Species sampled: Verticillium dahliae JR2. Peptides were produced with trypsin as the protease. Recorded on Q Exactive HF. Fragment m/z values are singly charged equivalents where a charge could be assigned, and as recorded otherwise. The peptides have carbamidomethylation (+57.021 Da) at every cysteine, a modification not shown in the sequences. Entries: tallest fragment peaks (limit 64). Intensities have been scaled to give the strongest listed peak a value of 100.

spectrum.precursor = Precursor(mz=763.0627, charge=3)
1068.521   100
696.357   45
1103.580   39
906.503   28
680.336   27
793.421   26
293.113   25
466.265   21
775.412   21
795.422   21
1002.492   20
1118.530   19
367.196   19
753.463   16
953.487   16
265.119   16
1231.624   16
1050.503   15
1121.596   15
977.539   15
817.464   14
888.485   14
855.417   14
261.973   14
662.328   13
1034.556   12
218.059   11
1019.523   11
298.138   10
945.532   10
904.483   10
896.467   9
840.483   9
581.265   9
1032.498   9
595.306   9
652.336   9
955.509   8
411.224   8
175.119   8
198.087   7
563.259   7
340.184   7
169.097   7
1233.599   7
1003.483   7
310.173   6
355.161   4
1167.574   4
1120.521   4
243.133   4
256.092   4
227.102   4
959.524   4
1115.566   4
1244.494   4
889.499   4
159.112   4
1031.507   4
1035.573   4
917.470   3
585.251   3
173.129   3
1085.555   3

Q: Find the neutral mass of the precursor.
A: The neutral mass is 2286.166 Da, from (m/z − 1.00728) × 3.

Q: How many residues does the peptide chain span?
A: The peptide is 23 residues long.

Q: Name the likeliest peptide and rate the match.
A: EGTGVHVILAGSVNGTVTEVGYK
Estimated confidence: 0.90

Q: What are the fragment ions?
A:
mz,ion
310.173,y2
367.196,y3
466.265,y4
563.259,b6-H2O
581.265,b6
595.306,y5
652.336,a7
662.328,b7-H2O
680.336,b7
696.357,y6
775.412,b8-H2O
793.421,b8
795.422,y7
888.485,b9-H2O
896.467,y8
906.503,b9
953.487,y9
959.524,b10-H2O
977.539,b10
1034.556,b11
1050.503,y10-NH3
1103.580,b12-H2O
1121.596,b12

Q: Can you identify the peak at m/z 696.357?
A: Identity of m/z 696.357: y6 - the last 6 residues (TEVGYK), charge 1+.

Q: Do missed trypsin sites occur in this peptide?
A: It has none.

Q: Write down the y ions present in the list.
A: y2, y3, y4, y5, y6, y7, y8 and y9.